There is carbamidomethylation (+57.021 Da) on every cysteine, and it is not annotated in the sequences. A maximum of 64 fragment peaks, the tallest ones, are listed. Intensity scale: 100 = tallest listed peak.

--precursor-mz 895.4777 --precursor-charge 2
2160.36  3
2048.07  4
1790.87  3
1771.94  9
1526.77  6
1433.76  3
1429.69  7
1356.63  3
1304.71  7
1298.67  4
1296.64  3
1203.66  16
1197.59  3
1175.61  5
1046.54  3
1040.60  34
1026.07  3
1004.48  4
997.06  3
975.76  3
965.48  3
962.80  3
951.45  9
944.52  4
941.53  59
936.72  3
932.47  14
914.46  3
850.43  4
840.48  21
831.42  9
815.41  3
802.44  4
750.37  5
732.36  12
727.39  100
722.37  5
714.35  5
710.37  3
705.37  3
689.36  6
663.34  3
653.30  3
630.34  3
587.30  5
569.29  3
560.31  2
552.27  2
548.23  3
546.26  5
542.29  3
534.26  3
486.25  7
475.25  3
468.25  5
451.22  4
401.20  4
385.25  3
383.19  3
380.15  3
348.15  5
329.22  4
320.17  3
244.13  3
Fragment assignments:
385.25 y3
630.34 y5
727.39 y6
840.48 y7
941.53 y8
1040.60 y9
1203.66 y10
1304.71 y11
1433.76 y12
802.44 y14^2+
244.13 b3
486.25 b5
587.30 b6
750.37 b7
710.37 y6-17
468.25 b5-18
569.29 b6-18
732.36 b7-18
831.42 b8-18
932.47 b9-18
722.37 a7
401.20 int GLET
Proposed peptide: SVGLETYVTIPNMPIR (confidence 0.99)
Mods: none
Molecular formula: C80H132N20O24S
Calculated mass: 1788.9444 Da
Matched intensity: 67%
Cleavages seen: 11 of 15
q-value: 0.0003
Species: Homo sapiens
Residues the ladder does not order: S1-V2, N12-M13, P14-R16

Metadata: Sample species: Homo sapiens. The protein sample was treated with trypsin for digestion. Mass spectrometer: timsTOF Pro. Peaks come from MaxQuant's processed lists, in which most multiply charged fragments are given as 1+.